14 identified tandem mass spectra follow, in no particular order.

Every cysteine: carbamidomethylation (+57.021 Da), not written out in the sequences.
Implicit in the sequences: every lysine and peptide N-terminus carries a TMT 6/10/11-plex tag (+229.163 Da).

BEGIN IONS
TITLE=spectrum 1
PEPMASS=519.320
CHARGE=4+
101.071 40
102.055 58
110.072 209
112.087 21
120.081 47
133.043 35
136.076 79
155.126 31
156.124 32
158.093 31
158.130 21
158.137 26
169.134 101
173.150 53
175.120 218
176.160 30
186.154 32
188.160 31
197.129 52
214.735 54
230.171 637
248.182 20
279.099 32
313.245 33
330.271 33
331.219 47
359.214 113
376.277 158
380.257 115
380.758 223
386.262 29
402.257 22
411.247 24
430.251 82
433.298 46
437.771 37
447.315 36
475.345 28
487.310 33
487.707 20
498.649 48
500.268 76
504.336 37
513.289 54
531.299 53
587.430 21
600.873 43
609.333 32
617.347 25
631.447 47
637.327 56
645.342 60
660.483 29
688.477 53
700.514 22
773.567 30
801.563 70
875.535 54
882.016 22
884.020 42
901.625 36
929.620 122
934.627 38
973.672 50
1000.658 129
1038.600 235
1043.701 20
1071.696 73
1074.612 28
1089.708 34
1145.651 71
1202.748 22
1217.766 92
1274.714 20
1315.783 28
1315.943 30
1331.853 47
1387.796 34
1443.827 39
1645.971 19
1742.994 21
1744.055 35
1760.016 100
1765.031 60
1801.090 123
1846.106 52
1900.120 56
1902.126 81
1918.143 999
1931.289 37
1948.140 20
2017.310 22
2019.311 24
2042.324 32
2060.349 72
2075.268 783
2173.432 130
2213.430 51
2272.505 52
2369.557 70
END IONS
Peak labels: y1 at 175.120, y3 at 631.447, y5 2+ at 437.771, y7 at 1074.612, y8 at 1145.651, y11 at 1744.055, b1 at 331.219, b2 at 688.477, b3 at 801.563, b4 at 929.620, b5 at 1000.658, b6 at 1071.696, b7 2+ at 600.873, b9 at 1443.827, b10 at 1801.090, y1-NH3 at 158.093, a2 at 660.483, a3 at 773.567, a4 at 901.625, a6 at 1043.701, imm. Q at 101.071, imm. E at 102.055, imm. R-NH3 at 112.087, tag ion at 230.171
Peptide: TKLQAAENEKVR (confidence 0.99)
Theoretical neutral mass: 2073.2515 Da; Explained intensity: 26%; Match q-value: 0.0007; Protein's organism: Homo sapiens; Observed mass: 2073.251 Da

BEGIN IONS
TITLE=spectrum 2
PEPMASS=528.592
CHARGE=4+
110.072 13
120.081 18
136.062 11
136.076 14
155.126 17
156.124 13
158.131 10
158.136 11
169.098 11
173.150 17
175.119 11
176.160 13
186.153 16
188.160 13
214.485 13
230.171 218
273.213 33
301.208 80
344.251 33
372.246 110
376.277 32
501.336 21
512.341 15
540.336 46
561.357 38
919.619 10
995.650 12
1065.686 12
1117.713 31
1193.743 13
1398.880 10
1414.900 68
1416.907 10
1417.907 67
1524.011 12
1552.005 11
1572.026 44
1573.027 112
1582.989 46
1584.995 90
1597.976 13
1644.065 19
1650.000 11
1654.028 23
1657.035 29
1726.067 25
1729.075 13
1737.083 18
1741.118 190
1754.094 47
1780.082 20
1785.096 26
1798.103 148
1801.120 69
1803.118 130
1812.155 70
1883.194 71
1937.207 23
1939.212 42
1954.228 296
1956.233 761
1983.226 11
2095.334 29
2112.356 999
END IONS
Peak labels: y1 at 376.277, y3 at 561.357, y6 at 1117.713, y8 at 1572.026, b1 at 301.208, b2 at 372.246, b4 at 540.336, b7 at 1065.686, b8 at 1193.743, a1 at 273.213, a2 at 344.251, a4 at 512.341, tag ion at 230.171
Peptide: AAPAPKAQKGQK (confidence 0.90)
Theoretical neutral mass: 2110.3398 Da; Explained intensity: 16%; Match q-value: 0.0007; Protein's organism: Homo sapiens; Observed mass: 2110.339 Da

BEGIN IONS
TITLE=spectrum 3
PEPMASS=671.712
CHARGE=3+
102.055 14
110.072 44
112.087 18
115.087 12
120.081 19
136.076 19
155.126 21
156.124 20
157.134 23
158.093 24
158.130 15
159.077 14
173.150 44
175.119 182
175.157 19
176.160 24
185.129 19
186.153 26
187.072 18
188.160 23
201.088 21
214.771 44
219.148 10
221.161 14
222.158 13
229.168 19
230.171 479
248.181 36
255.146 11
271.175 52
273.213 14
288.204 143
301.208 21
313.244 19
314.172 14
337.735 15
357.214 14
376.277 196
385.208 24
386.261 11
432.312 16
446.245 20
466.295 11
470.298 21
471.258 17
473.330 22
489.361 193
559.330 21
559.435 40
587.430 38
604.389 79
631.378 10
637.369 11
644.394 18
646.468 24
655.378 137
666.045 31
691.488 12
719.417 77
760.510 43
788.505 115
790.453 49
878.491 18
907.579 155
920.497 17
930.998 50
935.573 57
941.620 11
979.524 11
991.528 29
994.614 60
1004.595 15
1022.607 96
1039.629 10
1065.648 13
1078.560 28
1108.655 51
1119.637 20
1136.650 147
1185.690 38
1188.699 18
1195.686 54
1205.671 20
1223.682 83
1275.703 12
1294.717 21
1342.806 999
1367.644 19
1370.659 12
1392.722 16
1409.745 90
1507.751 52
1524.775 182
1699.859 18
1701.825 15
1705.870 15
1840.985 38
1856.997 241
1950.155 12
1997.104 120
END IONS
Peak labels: y1 at 376.277, y2 at 489.361, y3 at 604.389, y4 at 719.417, y5 at 790.453, y7 at 991.528, y8 at 1078.560, b1 at 587.430, b2 2+ at 337.735, b3 at 788.505, b4 at 935.573, b5 at 1022.607, b6 at 1136.650, b7 at 1223.682, b8 at 1294.717, b9 at 1409.745, b10 at 1524.775, b5-H2O at 1004.595, b7-H2O at 1205.671, b9-NH3 at 1392.722, b10-NH3 at 1507.751, a1 at 559.435, a2 at 646.468, a3 at 760.510, a4 at 907.579, a5 at 994.614, a6 at 1108.655, a7 at 1195.686, prec-NH3 3+ at 666.045, imm. F at 120.081, tag ion at 230.171
Peptide: KSNFSNSADDIK (confidence 0.99)
Theoretical neutral mass: 2012.1147 Da; Explained intensity: 45%; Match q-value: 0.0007; Protein's organism: Homo sapiens; Observed mass: 2012.114 Da

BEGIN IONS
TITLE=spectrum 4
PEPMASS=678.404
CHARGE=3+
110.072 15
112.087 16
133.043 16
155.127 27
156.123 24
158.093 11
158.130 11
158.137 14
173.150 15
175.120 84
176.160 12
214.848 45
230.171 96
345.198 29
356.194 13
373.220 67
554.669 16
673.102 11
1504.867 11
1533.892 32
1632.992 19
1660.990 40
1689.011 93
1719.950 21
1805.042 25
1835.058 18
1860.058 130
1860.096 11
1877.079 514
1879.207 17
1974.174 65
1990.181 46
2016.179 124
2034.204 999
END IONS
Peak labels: y1 at 175.120, y3 at 373.220, y11 at 1689.011, b1 at 345.198, b9 at 1660.990, y1-NH3 at 158.093, y3-NH3 at 356.194, a9 at 1632.992, imm. R-NH3 at 112.087, tag ion at 230.171
Peptide: DGSKVTKQEPTR (confidence 0.90)
Theoretical neutral mass: 2032.1885 Da; Explained intensity: 17%; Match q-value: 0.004; Protein's organism: Homo sapiens; Observed mass: 2032.190 Da

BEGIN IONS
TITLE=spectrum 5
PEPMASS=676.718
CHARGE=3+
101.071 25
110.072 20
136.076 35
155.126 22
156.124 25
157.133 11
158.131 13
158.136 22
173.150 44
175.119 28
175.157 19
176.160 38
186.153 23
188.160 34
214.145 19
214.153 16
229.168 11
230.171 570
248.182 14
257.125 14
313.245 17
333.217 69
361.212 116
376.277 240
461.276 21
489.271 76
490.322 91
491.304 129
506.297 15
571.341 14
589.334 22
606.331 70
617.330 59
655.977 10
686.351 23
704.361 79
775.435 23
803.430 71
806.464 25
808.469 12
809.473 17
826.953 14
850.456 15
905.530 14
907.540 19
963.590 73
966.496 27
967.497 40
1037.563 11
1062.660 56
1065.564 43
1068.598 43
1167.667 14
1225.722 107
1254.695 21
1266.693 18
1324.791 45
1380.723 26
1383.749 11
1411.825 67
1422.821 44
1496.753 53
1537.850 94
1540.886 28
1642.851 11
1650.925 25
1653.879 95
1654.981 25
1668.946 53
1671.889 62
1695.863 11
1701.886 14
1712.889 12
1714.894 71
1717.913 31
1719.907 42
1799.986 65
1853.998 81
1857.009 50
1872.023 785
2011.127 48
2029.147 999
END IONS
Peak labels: y1 at 376.277, y2 at 491.304, y3 at 606.331, y4 at 963.590, y5 at 1062.660, y6 at 1225.722, y7 at 1324.791, y8 at 1411.825, b1 at 361.212, b2 at 489.271, b3 at 617.330, b4 at 704.361, b5 at 803.430, b6 at 966.496, b7 at 1065.564, b8 at 1422.821, b9 at 1537.850, y10-NH3 at 1650.925, b4-H2O at 686.351, a1 at 333.217, a2 at 461.276, a3 at 589.334, a5 at 775.435, a7 at 1037.563, imm. Q at 101.071, imm. Y at 136.076, tag ion at 230.171
Peptide: MQQSVYVKDDK (confidence 0.99)
Theoretical neutral mass: 2027.1330 Da; Explained intensity: 40%; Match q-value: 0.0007; Protein's organism: Homo sapiens; Observed mass: 2027.132 Da

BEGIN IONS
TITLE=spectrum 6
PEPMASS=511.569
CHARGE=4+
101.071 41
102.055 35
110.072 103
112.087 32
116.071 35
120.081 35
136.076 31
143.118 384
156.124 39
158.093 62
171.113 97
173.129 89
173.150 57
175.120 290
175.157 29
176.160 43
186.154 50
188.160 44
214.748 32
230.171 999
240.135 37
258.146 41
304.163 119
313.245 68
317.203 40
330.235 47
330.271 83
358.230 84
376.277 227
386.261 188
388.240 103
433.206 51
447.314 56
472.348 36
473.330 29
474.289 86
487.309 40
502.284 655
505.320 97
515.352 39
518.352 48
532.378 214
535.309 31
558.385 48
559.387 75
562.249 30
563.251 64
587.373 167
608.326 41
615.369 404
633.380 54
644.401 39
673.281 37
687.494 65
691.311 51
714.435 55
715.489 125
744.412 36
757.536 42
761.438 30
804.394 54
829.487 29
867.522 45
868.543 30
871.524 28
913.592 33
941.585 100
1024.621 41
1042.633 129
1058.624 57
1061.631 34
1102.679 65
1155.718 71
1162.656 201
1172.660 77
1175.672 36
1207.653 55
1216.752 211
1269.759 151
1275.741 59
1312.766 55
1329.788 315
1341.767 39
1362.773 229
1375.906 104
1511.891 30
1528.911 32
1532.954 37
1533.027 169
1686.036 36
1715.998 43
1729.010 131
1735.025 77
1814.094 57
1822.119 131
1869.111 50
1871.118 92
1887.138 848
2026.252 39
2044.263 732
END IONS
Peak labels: y1 at 175.120, y2 at 532.378, y7 at 1102.679, y10 at 1686.036, b1 at 358.230, b2 at 715.489, b4 at 941.585, b5 at 1042.633, b6 at 1155.718, b7 at 1269.759, b9 at 1511.891, y1-NH3 at 158.093, y2-NH3 at 515.352, y3-NH3 at 644.401, y5-NH3 at 871.524, b5-H2O at 1024.621, a1 at 330.235, a2 at 687.494, a4 at 913.592, imm. Q at 101.071, imm. E at 102.055, imm. R-NH3 at 112.087, tag ion at 230.171
Peptide: QKPETLNLEKR (confidence 0.99)
Theoretical neutral mass: 2042.2457 Da; Explained intensity: 25%; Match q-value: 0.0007; Protein's organism: Homo sapiens; Observed mass: 2042.247 Da

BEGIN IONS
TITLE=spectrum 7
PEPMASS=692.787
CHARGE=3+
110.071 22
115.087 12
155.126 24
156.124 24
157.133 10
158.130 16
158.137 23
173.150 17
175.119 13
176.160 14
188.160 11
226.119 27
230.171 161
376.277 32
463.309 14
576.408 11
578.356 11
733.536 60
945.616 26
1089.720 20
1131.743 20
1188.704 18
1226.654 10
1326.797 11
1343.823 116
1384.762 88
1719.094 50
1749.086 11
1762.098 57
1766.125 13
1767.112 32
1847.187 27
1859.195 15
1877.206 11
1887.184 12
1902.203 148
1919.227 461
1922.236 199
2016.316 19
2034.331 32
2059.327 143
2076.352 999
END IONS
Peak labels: y1 at 376.277, y2 at 733.536, y4 at 945.616, b6 at 1131.743, b8 at 1343.823, b8-NH3 at 1326.797, prec at 2076.352, tag ion at 230.171
Peptide: GKFAIRPDKK (confidence 0.90)
Theoretical neutral mass: 2075.3391 Da; Explained intensity: 47%; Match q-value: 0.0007; Protein's organism: Homo sapiens; Observed mass: 2075.339 Da

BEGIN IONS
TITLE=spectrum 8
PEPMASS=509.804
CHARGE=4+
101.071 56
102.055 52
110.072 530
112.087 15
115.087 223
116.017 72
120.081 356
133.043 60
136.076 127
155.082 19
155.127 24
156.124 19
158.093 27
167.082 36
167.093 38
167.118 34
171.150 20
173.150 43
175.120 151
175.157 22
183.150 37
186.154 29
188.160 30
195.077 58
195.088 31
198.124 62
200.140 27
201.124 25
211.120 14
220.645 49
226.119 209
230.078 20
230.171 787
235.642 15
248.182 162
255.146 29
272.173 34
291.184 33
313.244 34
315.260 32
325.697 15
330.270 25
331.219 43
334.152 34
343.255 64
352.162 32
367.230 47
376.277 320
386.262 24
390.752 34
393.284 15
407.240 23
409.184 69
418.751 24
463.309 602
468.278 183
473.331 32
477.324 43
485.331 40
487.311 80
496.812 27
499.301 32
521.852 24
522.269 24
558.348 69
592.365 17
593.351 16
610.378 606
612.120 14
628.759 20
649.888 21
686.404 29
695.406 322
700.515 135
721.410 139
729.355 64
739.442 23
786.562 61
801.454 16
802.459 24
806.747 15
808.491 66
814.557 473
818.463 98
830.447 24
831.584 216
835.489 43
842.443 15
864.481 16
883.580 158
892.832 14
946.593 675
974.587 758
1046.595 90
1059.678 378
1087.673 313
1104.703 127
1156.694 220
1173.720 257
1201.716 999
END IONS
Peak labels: y1 at 376.277, y2 at 463.309, y3 at 610.378, y5 at 835.489, b1 at 343.255, b2 at 700.515, b3 at 814.557, b4 at 974.587, b5 at 1087.673, b6 at 1201.716, b7 2+ at 649.888, y3-H2O at 592.365, y3-NH3 at 593.351, y4-NH3 at 721.410, y5-NH3 at 818.463, a1 at 315.260, a3 at 786.562, a4 at 946.593, a5 at 1059.678, a6 at 1173.720, internal PQ-CO at 198.124, internal PQ at 226.119, imm. Q at 101.071, imm. F at 120.081, imm. C(cam) at 133.043, tag ion at 230.171
Peptide: IKNCLNPQFSK (confidence 0.99)
Theoretical neutral mass: 2035.1857 Da; Explained intensity: 63%; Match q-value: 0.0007; Protein's organism: Homo sapiens; Observed mass: 2035.187 Da

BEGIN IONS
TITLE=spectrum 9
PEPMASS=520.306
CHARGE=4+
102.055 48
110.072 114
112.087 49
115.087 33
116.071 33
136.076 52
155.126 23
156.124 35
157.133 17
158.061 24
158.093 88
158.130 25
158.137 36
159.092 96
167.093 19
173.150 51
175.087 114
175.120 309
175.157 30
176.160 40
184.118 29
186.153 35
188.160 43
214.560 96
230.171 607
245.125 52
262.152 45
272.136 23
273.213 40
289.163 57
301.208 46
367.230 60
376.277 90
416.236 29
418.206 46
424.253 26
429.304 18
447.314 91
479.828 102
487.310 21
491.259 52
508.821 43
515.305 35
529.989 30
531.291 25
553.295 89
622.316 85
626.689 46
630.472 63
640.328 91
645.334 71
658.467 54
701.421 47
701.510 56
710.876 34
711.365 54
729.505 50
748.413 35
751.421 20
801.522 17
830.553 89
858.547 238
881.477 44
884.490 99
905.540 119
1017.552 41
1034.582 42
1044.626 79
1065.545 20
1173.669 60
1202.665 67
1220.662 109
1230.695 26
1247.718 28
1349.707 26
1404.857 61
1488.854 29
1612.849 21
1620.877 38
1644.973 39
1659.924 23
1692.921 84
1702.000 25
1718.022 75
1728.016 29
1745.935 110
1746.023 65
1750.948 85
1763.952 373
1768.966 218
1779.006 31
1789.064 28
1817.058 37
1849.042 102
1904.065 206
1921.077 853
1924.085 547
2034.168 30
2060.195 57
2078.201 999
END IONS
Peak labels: y1 at 175.120, y2 at 262.152, y5 at 491.259, y7 at 905.540, y8 at 1034.582, y9 at 1220.662, y10 at 1349.707, y11 2+ at 710.876, b1 at 301.208, b2 at 658.467, b3 at 729.505, b4 at 858.547, b5 at 1044.626, b6 at 1173.669, b7 at 1230.695, b8 3+ at 529.989, b9 at 1644.973, b10 at 1746.023, b11 at 1817.058, y1-NH3 at 158.093, y2-NH3 at 245.125, y8-NH3 at 1017.552, b10-H2O at 1728.016, a1 at 273.213, a2 at 630.472, a3 at 701.510, a4 at 830.553, a10 at 1718.022, a11 at 1789.064, prec at 2078.201, imm. E at 102.055, imm. R-NH3 at 112.087, imm. W at 159.092, tag ion at 230.171
Peptide: AKAEWEGKGTASR (confidence 0.99)
Theoretical neutral mass: 2077.1889 Da; Explained intensity: 42%; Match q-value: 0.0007; Protein's organism: Homo sapiens; Observed mass: 2077.195 Da

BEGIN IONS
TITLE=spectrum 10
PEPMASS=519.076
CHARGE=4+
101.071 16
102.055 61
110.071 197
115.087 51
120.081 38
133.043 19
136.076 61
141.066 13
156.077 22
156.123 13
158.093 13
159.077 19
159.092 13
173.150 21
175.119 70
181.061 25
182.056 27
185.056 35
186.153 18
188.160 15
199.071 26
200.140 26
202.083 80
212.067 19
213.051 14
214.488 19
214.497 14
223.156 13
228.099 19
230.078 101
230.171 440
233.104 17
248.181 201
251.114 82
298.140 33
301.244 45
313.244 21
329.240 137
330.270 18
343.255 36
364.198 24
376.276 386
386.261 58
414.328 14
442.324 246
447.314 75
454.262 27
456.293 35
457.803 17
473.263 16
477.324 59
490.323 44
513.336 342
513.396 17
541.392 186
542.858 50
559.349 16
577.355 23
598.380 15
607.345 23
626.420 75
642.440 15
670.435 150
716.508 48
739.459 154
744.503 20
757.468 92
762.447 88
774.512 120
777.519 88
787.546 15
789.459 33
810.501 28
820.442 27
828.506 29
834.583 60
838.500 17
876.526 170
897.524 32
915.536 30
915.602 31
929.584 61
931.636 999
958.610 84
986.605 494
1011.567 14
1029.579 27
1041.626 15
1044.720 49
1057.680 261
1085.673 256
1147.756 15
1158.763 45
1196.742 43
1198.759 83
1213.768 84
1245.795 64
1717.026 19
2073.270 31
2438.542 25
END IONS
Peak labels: y1 at 376.276, y2 at 477.324, y3 at 834.583, y4 at 931.636, y5 at 1044.720, y6 at 1158.763, y7 at 1245.795, b1 at 329.240, b2 at 442.324, b3 at 541.392, b4 at 670.435, b5 at 757.468, b6 at 828.506, b7 at 915.536, b8 at 1029.579, b5-H2O at 739.459, b6-H2O at 810.501, b7-H2O at 897.524, b8-H2O at 1011.567, a1 at 301.244, a2 at 414.328, a3 at 513.396, a4 at 642.440, imm. E at 102.055, tag ion at 230.171
Peptide: VIVESASNIPKTK (confidence 0.99)
Theoretical neutral mass: 2072.2814 Da; Explained intensity: 43%; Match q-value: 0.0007; Protein's organism: Homo sapiens; Observed mass: 2072.275 Da

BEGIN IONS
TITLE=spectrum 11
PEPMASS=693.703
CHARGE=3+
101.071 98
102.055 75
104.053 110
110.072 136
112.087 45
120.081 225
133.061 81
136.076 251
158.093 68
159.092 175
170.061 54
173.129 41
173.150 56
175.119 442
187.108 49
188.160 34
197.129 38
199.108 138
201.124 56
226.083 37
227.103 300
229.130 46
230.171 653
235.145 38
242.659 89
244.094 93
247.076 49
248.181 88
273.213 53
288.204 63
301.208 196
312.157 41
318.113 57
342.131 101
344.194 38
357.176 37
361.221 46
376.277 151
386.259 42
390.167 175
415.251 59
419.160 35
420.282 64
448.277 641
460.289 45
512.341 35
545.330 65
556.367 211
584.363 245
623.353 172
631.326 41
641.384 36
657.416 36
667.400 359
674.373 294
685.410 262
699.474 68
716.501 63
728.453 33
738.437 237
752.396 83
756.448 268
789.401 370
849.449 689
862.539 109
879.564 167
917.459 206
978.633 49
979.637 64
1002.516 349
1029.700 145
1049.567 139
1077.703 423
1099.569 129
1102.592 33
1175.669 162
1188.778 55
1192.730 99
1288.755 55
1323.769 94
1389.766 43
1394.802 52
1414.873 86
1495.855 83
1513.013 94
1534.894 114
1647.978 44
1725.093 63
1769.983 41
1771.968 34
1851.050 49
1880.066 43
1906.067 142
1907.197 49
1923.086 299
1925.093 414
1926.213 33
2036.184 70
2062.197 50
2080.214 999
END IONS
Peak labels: y1 at 175.119, y3 at 361.221, y4 at 460.289, y5 at 623.353, y6 at 752.396, y7 at 849.449, y9 at 1049.567, b1 at 301.208, b2 at 448.277, b3 at 545.330, b4 at 674.373, b5 at 789.401, b6 at 917.459, y1-NH3 at 158.093, y3-NH3 at 344.194, b8-H2O at 1099.569, a1 at 273.213, a2 at 420.282, internal PED at 342.131, internal DQL at 357.176, internal PEY at 390.167, imm. Q at 101.071, imm. E at 102.055, imm. R-NH3 at 112.087, imm. F at 120.081, imm. Y at 136.076, tag ion at 230.171
Peptide: AFPEDQLSIPEYVSVR (confidence 0.99)
Theoretical neutral mass: 2078.0887 Da; Explained intensity: 38%; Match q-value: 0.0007; Protein's organism: Homo sapiens; Observed mass: 2078.087 Da

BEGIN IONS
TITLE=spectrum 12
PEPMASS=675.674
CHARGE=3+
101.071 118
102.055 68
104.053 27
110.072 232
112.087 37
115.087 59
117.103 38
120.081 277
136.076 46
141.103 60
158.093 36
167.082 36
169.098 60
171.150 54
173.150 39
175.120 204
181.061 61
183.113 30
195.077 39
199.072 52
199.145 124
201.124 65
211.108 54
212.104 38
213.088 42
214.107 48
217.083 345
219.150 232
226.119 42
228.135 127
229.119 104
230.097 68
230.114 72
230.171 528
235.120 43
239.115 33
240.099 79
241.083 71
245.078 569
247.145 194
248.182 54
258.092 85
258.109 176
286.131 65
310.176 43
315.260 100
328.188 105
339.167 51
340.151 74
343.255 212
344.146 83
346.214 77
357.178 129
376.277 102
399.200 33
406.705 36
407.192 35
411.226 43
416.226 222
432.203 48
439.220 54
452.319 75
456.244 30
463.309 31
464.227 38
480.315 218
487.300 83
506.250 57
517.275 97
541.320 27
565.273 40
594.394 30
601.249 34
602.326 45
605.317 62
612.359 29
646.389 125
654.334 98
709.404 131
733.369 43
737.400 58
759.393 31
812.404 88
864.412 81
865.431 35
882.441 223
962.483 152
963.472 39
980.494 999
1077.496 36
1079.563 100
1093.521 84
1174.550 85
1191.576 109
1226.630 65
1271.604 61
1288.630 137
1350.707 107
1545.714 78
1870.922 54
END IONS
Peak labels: y1 at 175.120, y3 at 432.203, y6 at 882.441, y9 at 1191.576, y10 at 1288.630, y12 at 1545.714, b1 at 343.255, b2 at 480.315, b4 at 737.400, y1-NH3 at 158.093, y8-NH3 at 1077.496, y9-NH3 at 1174.550, y10-NH3 at 1271.604, a1 at 315.260, a2 at 452.319, a4 at 709.404, internal PPPD at 407.192, imm. H at 110.072, imm. R-NH3 at 112.087, imm. F at 120.081, tag ion at 230.171
Peptide: LHPCPPPDFFRPCR (confidence 0.98)
Theoretical neutral mass: 2024.0076 Da; Explained intensity: 29%; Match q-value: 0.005; Protein's organism: Homo sapiens; Observed mass: 2024.000 Da

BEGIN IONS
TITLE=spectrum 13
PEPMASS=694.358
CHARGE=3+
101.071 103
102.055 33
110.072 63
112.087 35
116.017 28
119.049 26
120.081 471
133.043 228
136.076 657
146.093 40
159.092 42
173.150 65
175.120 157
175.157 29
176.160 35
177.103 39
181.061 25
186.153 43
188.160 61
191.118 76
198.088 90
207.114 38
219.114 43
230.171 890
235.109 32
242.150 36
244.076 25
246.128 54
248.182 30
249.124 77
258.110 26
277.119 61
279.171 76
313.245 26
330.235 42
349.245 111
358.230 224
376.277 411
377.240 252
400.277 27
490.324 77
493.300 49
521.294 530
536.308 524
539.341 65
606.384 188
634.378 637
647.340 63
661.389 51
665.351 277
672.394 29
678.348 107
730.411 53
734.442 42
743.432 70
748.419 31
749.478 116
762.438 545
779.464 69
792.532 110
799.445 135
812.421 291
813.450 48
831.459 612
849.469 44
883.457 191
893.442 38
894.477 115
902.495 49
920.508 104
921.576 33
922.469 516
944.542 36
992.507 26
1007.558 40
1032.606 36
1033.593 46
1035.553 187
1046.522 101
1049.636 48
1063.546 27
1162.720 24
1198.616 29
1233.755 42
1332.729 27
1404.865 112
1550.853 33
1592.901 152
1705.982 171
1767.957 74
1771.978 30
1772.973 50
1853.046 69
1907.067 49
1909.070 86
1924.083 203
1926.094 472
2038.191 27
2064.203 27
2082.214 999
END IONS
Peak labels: y1 at 376.277, y2 at 536.308, y3 at 665.351, y4 at 812.421, y5 at 883.457, y6 at 1046.522, b1 at 358.230, b2 at 521.294, b3 at 634.378, b4 at 762.438, b5 at 922.469, b6 at 1035.553, b7 at 1198.616, y3-H2O at 647.340, a1 at 330.235, a2 at 493.300, a3 at 606.384, a4 at 734.442, a5 at 894.477, a6 at 1007.558, internal AF-CO at 191.118, internal YA-CO at 207.114, internal AF at 219.114, internal YA at 235.109, internal IQ at 242.150, internal FE-CO at 249.124, internal FE at 277.119, imm. Q at 101.071, imm. E at 102.055, imm. F at 120.081, imm. C(cam) at 133.043, imm. Y at 136.076, tag ion at 230.171
Peptide: QYIQCLYAFECK (confidence 0.99)
Theoretical neutral mass: 2080.0528 Da; Explained intensity: 56%; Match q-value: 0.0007; Protein's organism: Homo sapiens; Observed mass: 2080.052 Da

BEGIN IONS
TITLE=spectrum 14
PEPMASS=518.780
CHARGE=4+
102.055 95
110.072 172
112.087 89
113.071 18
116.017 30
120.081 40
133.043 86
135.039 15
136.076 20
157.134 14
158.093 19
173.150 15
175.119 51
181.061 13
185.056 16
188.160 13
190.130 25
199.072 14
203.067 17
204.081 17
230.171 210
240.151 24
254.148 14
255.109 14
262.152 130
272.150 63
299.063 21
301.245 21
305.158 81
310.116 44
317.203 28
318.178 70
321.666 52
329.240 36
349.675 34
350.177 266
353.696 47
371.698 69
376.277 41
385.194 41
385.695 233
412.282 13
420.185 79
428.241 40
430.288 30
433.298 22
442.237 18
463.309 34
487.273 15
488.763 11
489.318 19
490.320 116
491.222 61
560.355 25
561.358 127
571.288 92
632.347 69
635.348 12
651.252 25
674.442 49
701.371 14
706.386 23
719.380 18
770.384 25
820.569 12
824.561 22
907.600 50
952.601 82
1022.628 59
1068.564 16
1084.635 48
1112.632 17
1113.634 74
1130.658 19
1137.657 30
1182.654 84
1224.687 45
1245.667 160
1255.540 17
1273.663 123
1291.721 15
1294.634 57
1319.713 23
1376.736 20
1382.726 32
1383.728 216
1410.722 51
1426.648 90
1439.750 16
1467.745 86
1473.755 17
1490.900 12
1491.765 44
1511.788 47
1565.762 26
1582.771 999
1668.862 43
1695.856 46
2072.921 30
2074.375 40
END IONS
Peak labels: y1 at 376.277, y2 at 463.309, y3 at 820.569, y4 at 907.600, y5 at 1022.628, y6 at 1137.657, y7 at 1224.687, b1 at 317.203, b2 at 430.288, b4 at 632.347, b5 at 719.380, b5-H2O at 701.371, imm. E at 102.055, tag ion at 230.171
Peptide: SLSDSESDDSKSK (confidence 0.90)
Theoretical neutral mass: 2071.0889 Da; Explained intensity: 12%; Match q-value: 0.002; Protein's organism: Homo sapiens; Observed mass: 2071.091 Da

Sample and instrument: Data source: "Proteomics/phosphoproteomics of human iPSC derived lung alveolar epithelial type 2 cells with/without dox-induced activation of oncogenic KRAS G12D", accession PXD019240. The sample was taken from Homo sapiens. Digestion enzyme: trypsin. The instrument in this experiment was Q Exactive HF-X. Fragment peaks have been charge-reduced to 1+ wherever their charge could be determined.